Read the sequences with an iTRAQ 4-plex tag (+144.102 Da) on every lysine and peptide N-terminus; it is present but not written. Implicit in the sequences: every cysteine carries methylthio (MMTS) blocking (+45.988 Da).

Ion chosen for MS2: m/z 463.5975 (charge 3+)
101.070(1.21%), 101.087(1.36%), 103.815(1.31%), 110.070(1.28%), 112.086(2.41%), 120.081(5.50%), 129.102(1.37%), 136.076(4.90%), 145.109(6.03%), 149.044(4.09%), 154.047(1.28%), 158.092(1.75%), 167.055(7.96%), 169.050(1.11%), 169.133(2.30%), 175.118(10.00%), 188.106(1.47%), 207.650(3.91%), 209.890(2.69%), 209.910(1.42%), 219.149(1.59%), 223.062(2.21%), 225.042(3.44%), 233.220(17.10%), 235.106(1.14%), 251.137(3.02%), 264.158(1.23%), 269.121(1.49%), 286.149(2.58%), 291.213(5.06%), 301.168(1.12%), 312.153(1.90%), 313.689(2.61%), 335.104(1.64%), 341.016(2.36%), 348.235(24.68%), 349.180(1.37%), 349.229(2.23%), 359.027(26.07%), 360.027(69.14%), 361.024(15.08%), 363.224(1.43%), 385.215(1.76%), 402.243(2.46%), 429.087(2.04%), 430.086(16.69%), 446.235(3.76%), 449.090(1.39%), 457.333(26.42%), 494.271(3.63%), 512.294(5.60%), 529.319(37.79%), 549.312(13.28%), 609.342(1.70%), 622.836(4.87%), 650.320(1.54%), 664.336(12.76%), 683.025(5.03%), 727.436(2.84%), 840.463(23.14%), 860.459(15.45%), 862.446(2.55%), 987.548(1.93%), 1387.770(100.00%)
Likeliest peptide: LRDPVDFVQR (prob. 0.99)
PTMs: only the fixed ones
Mass error: +0.9 ppm
Cleavages seen: 7 of 9
Precursor neutral mass: 1387.771 Da
Residues whose order the peaks leave open: L1-R2, V8-Q9
Ions assigned: 101.070 [imm(Q)]; 112.086 [imm(R-NH3)]; 120.081 [imm(F)]; 145.109 [intact tag]; 158.092 [y(1)-NH3]; 175.118 [y(1)]; 207.650 [b(2)++]; 286.149 [y(2)-NH3]; 312.153 [int(DPV)]; 313.689 [b(4)++]; 363.224 [b(5)++]; 385.215 [y(3)-NH3]; 402.243 [y(3)]; 494.271 [b(7)++]; 512.294 [b(3)-NH3]; 529.319 [b(3)]; 549.312 [y(4)]; 609.342 [b(4)-NH3]; 664.336 [y(5)]; 840.463 [b(6)]; 860.459 [y(7)]

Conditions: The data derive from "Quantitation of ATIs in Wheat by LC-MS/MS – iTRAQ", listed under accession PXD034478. The study covers Triticum aestivum and Triticum turgidum subsp. durum. Proteins were cut into peptides with trypsin. Spectrometer: Q Exactive HF.